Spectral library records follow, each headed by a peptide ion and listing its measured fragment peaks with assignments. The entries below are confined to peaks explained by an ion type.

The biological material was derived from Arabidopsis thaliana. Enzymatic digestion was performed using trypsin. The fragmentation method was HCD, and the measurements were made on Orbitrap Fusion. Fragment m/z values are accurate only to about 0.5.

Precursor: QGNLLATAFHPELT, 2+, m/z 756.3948
233.12 219 y2
282.18 214 b3-H2O
283.19 999 b3-NH3
300.19 587 b3
396.27 528 b4-NH3
397.27 201 b4-NH3 isotope
413.32 286 b4
459.38 510 y4
460.27 207 y4 isotope
509.33 236 b5-NH3
526.34 246 b5
578.40 234 y5-H2O
579.44 239 b6-H2O
596.47 267 y5
597.40 424 b6
814.59 219 y7
915.57 309 y8
916.62 443 b9
917.66 256 b9 isotope
986.58 489 y9
1099.74 162 y10
Certainty: confident

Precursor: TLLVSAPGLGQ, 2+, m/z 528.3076
204.07 452 y2
215.19 548 b2
310.24 24 b3-H2O
317.26 55 y3
328.31 250 b3
374.29 29 y4
427.33 90 b4
453.31 117 y5-H2O
454.36 122 y5-NH3
455.44 35 y5-NH3 isotope
471.34 999 y5
472.33 291 y5 isotope
486.41 82 a5
496.37 23 b5-H2O
514.49 24 b5
542.45 160 y6
543.58 38 y6 isotope
567.48 102 b6-H2O
568.44 33 b6-H2O isotope
585.45 76 b6
586.62 26 b6 isotope
629.44 20 y7
721.51 38 b8-H2O
Certainty: confident